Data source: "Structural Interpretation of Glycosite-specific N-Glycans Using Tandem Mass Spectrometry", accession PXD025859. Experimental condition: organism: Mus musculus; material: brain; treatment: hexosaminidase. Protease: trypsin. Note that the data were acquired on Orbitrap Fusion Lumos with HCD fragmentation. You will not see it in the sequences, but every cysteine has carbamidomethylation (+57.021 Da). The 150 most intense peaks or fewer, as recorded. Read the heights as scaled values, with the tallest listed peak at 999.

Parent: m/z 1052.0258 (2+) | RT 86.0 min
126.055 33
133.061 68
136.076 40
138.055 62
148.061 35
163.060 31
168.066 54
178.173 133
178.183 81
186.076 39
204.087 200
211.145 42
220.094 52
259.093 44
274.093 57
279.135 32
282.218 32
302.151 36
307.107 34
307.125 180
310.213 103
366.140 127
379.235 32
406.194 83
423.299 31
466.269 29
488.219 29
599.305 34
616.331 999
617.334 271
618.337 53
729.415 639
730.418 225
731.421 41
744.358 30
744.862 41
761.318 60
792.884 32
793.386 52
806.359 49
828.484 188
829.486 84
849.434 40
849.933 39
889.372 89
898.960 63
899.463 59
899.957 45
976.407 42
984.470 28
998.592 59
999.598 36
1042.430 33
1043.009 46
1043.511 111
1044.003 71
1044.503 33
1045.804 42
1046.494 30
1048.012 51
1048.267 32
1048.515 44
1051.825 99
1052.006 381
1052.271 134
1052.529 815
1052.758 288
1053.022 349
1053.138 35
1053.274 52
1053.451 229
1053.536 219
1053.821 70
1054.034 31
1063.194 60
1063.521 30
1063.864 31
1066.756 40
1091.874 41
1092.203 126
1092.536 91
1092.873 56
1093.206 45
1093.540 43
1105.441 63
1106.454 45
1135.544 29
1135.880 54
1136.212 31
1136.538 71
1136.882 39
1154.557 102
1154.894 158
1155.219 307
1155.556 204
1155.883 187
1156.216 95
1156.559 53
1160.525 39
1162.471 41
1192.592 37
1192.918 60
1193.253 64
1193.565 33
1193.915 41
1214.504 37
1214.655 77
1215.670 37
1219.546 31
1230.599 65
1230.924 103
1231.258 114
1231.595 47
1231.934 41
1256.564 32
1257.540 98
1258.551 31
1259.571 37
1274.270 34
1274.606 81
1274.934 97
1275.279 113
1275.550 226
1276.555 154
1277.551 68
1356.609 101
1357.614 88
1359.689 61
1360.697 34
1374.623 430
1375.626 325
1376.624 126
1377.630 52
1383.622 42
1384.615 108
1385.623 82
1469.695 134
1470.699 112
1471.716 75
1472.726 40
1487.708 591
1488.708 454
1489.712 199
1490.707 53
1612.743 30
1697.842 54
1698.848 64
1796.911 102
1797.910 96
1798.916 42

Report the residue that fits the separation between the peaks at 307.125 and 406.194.
With a residue mass of 99.068, valine (V) matches the gap of 99.069.

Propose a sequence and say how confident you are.
VECVGSEGASEGIVLPLVSSN
Match confidence: 99%

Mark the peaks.
133.061,y1
211.145,internal-LP
220.094,y2
307.125,y3
310.213,internal-VLP
406.194,y4
423.299,internal-IVLP
488.219,b4
599.305,y6-NH3
616.331,y6
617.334,y6 isotope
618.337,y6 2nd isotope
729.415,y7
730.418,y7 isotope
731.421,y7 2nd isotope
761.318,b7
828.484,y8
829.486,y8 isotope
889.372,b9
976.407,b10
998.592,y10
999.598,y10 isotope
1043.009,p-H2O 2+
1043.511,p-NH3 2+
1105.441,b11
1106.454,b11 isotope
1162.471,b12
1214.655,y12
1257.540,b13-H2O
1258.551,b13-H2O isotope
1275.550,b13
1276.555,b13 isotope
1277.551,b13 2nd isotope
1356.609,b14-H2O
1357.614,b14-H2O isotope
1374.623,b14
1375.626,b14 isotope
1376.624,b14 2nd isotope
1377.630,b14 3rd isotope
1469.695,b15-H2O
1470.699,b15-H2O isotope
1487.708,b15
1488.708,b15 isotope
1489.712,b15 2nd isotope
1490.707,b15 3rd isotope
1697.842,b17
1698.848,b17 isotope
1796.911,b18
1797.910,b18 isotope
1798.916,b18 2nd isotope

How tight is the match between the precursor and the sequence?
The error is +8.0 ppm, given a calculated m/z of 1052.0174.

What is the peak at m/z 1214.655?
Identity of m/z 1214.655: y12 - the last 12 residues (SEGIVLPLVSSN), charge 1+.

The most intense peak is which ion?
m/z 616.331 = y6; the last 6 residues (PLVSSN), charge 1+.

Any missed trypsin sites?
No missed cleavages.